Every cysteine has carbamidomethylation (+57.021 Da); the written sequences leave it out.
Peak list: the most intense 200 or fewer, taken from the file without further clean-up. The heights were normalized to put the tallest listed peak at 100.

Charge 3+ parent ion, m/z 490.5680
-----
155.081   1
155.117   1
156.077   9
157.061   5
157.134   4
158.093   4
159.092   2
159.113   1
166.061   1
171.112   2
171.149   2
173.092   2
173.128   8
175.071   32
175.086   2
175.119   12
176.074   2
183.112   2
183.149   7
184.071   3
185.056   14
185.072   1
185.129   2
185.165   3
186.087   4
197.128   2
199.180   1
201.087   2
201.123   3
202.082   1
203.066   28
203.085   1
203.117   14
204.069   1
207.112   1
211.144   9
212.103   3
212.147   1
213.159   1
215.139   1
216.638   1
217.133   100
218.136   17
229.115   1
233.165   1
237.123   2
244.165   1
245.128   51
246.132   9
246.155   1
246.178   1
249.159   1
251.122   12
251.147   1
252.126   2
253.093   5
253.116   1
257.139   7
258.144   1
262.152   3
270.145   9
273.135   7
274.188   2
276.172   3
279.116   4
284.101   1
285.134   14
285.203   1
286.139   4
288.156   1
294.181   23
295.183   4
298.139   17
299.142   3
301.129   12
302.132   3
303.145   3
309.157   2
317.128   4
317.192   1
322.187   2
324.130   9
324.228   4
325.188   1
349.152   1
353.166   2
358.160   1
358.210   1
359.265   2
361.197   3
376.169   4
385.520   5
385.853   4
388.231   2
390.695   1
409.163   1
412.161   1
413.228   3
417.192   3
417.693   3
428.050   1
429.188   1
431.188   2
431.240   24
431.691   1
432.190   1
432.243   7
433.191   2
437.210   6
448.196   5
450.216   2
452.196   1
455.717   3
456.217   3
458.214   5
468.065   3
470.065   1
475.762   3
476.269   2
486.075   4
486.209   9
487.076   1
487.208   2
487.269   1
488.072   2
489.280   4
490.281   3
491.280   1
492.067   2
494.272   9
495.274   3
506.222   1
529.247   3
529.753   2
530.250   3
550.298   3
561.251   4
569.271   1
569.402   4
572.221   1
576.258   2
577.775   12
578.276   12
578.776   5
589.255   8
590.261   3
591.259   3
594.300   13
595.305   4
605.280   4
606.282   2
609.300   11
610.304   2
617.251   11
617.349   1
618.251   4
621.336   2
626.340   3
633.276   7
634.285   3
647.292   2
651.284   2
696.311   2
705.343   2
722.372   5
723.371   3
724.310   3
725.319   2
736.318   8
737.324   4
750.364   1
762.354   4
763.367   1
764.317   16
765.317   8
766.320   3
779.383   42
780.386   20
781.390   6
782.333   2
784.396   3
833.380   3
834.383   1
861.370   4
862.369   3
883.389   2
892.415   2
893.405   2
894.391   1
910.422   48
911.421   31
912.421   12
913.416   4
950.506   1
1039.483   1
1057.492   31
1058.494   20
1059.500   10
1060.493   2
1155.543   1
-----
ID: DSLPFMGQYHFK (near certain)
Modifications: none | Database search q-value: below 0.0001 | Protein match: Saccharopine dehydrogenase, putative (SPO3309, Q5LNA3) | Precursor neutral mass: 1468.682 Da | Order taken from the database: D1-S2, G7-Q8, F11-K12
Peak assignments: y2 at 294.181, y3 at 431.240, y4 at 594.300, y6 at 779.383, y7 at 910.422, y7(2+) at 455.717, y8 at 1057.492, y8(2+) at 529.247, y9(2+) at 577.775, y9(3+) at 385.520, b2 at 203.066, y2-H2O at 276.172, y3-H2O at 413.228, y6-NH3 at 762.354, y7-NH3 at 893.405, b2-H2O at 185.056, b3-H2O at 298.139, a2 at 175.071, a3 at 288.156, int. MGQ at 317.128, int. GQY at 349.152, int. LPF at 358.210, int. PFM at 376.169, int. QYH at 429.188, int. PFMG at 433.191, int. YHF at 448.196, int. GQYH at 486.209, int. PFMGQ at 561.251, int. QYHF at 576.258, int. PFMGQY at 724.310, a2 13C at 176.074, b2 13C at 204.069, y2 13C at 295.183, b3-H2O 13C at 299.142, y9(3+) 13C at 385.853, y3 13C at 432.243, y7(2+) 13C at 456.217, int. GQYH 13C at 487.208, y8(2+) 13C at 529.753, y8(2+) 13C2 at 530.250, y9(2+) 13C at 578.276, y9(2+) 13C2 at 578.776, y4 13C at 595.305, int. PFMGQY 13C at 725.319, y6 13C at 780.386, y6 13C2 at 781.390, y7 13C at 911.421, y7 13C2 at 912.421, y7 13C3 at 913.416, y8 13C at 1058.494, y8 13C2 at 1059.500

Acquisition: Organisms in this study: Alteromonas macleodii and Ruegeria pomeroyi DSS-3. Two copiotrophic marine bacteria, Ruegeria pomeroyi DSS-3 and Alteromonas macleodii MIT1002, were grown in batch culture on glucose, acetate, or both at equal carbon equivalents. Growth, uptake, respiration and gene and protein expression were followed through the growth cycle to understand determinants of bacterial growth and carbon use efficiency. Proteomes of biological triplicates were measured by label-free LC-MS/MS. Recorded for this sample: strain: DSS-3; material: cells; medium: glucose + acetate. The protease here was trypsin. Instrument of acquisition: Orbitrap Fusion.